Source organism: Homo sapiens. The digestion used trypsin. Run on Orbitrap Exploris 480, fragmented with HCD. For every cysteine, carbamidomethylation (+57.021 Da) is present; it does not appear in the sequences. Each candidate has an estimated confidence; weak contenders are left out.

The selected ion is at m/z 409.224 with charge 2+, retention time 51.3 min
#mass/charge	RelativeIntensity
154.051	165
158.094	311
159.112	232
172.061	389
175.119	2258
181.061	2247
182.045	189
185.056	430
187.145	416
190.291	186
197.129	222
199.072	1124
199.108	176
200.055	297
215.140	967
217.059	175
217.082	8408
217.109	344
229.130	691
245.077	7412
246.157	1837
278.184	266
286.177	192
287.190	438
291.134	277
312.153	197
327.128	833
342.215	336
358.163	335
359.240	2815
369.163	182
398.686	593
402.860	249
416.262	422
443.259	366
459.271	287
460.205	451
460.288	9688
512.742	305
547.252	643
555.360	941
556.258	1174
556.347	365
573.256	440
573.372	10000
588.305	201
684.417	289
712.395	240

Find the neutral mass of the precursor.
Evaluating 2 × (m/z − 1.00728) gives 816.433 Da.

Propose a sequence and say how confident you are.
DELTLAR [99%]

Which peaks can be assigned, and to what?
158.094 [y1-NH3], 175.119 [y1], 187.145 [int. LT-CO], 197.129 [int. LT-H2O], 215.140 [int. LT], 217.082 [a2], 229.130 [y2-NH3], 245.077 [b2], 246.157 [y2], 278.184 [y5-H2O^2], 286.177 [int. TLA], 287.190 [y5^2], 342.215 [y3-NH3], 358.163 [b3], 359.240 [y3], 443.259 [y4-NH3], 460.288 [y4], 555.360 [y5-H2O], 556.347 [y5-NH3], 573.372 [y5]

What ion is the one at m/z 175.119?
The peak at m/z 175.119 belongs to y1, i.e. the last residue (R), charge 1+.

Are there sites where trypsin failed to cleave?
No.